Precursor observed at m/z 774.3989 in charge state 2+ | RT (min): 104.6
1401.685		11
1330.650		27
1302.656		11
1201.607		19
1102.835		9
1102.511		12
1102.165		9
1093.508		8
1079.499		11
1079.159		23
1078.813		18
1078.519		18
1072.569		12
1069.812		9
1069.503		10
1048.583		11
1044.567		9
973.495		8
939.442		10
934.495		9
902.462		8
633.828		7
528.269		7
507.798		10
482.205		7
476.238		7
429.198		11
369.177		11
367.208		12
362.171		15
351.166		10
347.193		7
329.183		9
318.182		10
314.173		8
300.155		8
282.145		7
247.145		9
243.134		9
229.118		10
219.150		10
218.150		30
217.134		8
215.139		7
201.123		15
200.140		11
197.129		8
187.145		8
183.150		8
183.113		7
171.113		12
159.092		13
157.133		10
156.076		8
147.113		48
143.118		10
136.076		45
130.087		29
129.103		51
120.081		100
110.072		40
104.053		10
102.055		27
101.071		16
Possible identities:
* [-17.0265]-QAVSMFVRAVEEAK	secure
PTMs: cyclisation to pyroglutamate on the N-terminus
Theoretical neutral mass: 1546.7814 Da
Matched intensity: 62%
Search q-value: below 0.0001
Protein match: Alpha-aminoadipic semialdehyde dehydrogenase (Aldh7a1, Q9DBF1)
Organism: Mus musculus
Observed mass: 1546.783 Da
Order not shown by the fragments: Q1-V3, F6-R8
Fragment assignments: 101.071 [imm(Q)]; 102.055 [imm(E)]; 104.053 [imm(M)]; 120.081 [imm(F)]; 129.103 [y1-H2O]; 130.087 [y1-NH3]; 143.118 [AV-CO internal]; 147.113 [y1]; 171.113 [AV internal]; 200.140 [y2-H2O]; 201.123 [y2-NH3]; 218.150 [y2]; 219.150 [FV-CO internal]; 229.118 [VE internal]; 247.145 [FV internal]; 282.145 [b3]; 300.155 [AVE internal]; 329.183 [y3-H2O]; 347.193 [y3]; 351.166 [b4-H2O]; 369.177 [b4]; 429.198 [AVEE internal]; 476.238 [y4]; 482.205 [b5-H2O]; 528.269 [b10-NH3++]; 633.828 [y11++]; 902.462 [b8]; 973.495 [b9]; 1044.567 [a10]; 1048.583 [y9]; 1072.569 [b10]; 1201.607 [b11]; 1302.656 [a12]; 1330.650 [b12]; 1401.685 [b13]

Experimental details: The specimen is from Mus musculus. Experimental condition: strain: C57BL/10J; extract: SDS lysate, MED FASP LysC and trypsin digest. The proteins were cleaved with trypsin. Fragmentation by HCD; spectra measured on Q Exactive HF.